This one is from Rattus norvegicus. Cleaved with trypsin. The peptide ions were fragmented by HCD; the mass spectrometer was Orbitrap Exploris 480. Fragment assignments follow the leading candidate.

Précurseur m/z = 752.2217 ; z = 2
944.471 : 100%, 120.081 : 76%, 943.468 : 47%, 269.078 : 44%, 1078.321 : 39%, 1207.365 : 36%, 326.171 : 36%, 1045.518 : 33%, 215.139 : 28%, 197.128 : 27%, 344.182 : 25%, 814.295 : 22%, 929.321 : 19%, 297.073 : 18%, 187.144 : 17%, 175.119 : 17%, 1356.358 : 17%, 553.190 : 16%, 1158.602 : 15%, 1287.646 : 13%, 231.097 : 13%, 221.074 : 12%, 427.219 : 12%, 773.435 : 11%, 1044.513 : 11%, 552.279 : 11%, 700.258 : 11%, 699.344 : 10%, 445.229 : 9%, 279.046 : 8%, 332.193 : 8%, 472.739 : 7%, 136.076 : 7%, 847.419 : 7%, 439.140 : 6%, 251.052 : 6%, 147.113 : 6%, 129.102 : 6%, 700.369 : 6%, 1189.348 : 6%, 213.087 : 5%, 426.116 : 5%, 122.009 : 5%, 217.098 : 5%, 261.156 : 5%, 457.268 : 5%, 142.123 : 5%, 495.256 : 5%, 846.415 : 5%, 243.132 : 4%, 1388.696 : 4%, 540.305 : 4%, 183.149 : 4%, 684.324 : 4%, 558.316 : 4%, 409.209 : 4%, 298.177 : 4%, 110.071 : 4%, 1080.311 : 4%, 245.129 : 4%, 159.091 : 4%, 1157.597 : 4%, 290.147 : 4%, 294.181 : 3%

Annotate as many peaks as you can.
- imm F, 120.08
- a2, 269.08
- y8, 1078.32
- y9, 1207.37
- y6, 814.30
- y7, 929.32
- b2, 297.07
- y1, 175.12
- y10, 1356.36
- y4, 553.19
- y5, 700.26
- y3, 439.14
- y9-18, 1189.35
- b3, 426.12
- y2, 290.15

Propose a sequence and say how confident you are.
FC(mmts)EC(mmts)DNFNC(mmts)DR
Confidence in the match: very strong, 99%

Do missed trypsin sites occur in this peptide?
No missed sites.

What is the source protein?
Integrin beta-1 (Itgb1, P49134), residues 553 to 563.

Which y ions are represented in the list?
y1, y2, y3, y4, y5, y6, y7, y8, y9 and y10.

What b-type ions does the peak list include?
b2 and b3.